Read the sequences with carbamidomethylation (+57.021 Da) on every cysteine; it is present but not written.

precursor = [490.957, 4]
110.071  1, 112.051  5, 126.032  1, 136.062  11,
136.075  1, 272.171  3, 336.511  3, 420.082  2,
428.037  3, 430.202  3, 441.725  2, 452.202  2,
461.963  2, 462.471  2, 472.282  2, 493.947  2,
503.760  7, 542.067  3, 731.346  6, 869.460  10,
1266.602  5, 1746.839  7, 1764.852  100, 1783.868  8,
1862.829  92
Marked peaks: 272.171: y2 | 472.282: y4 | 430.202: b4 | 869.460: y8-98 | 503.760: y9-98^2+ | 110.071: immonium H | 136.075: immonium Y
Best candidate: GSREPS(ph)YHGS(ph)RDSLPR
Confidence: possible
Could also be: GSREPSY(ph)HGS(ph)RDSLPR, unlikely; GSREPS(ph)YHGSRDS(ph)LPR, unlikely; GS(ph)REPSYHGS(ph)RDSLPR, unlikely
Protein match: G-protein coupled receptors family 1 profile domain-containing protein (A0A913X7H3)

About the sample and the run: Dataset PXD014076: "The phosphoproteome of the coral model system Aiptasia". Sample: Exaiptasia diaphana. Recorded for this sample: material: whole anemones; extract: TiO2 phosphopeptide enrichment after high pH fractionation. For digestion, trypsin was used. Note that fragments of known charge are reported as if singly charged.